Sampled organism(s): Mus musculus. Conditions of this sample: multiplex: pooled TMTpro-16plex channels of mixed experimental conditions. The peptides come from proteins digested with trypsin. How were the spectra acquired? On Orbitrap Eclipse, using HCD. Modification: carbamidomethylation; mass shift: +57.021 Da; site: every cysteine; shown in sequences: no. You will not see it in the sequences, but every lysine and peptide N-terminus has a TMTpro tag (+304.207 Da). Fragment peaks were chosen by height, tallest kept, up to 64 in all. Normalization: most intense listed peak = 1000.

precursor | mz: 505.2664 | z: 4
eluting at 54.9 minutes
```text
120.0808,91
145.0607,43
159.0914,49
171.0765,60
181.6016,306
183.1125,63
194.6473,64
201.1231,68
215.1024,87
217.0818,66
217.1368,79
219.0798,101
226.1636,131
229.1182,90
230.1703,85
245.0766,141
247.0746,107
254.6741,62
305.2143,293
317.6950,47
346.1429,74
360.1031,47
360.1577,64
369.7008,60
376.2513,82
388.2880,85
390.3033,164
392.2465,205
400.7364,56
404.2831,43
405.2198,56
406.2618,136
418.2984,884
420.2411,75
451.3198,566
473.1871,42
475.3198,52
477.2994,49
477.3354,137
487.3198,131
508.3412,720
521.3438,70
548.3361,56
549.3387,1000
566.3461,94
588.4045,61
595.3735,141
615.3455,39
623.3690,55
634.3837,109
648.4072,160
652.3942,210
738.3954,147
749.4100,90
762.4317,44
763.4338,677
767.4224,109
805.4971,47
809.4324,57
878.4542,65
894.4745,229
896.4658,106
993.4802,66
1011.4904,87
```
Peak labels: 451.3198 -> y(1), 226.1636 -> y(1)++, 508.3412 -> y(2), 254.6741 -> y(2)++, 595.3735 -> y(3), 652.3942 -> y(4), 767.4224 -> y(5), 896.4658 -> y(6), 1011.4904 -> y(7), 418.2984 -> b(1), 549.3387 -> b(2), 648.4072 -> b(3), 763.4338 -> b(4), 894.4745 -> b(5), 634.3837 -> y(4)-H2O, 317.6950 -> y(4)-H2O++, 749.4100 -> y(5)-H2O, 878.4542 -> y(6)-H2O, 993.4802 -> y(7)-H2O, 390.3033 -> a(1), 521.3438 -> a(2), 145.0607 -> int. GS, 201.1231 -> int. LD-CO, 215.1024 -> int. VD, 217.0818 -> int. DE-CO, 219.0798 -> int. DM-CO, 229.1182 -> int. LD, 245.0766 -> int. DE, 247.0746 -> int. DM, 346.1429 -> int. MVD, 360.1031 -> int. DED, 360.1577 -> int. DML, 473.1871 -> int. LDED, 305.2143 -> cleaved tag
Call: IMVDMLDEDGSGK (99%)
Chemical formula: C73[13C]14H146N16[15N]4O29S2
Precursor mass error: +0.4 ppm
Backbone bonds with an ion: 12 of 12
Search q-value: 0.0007
Neutral mass: 2017.036 Da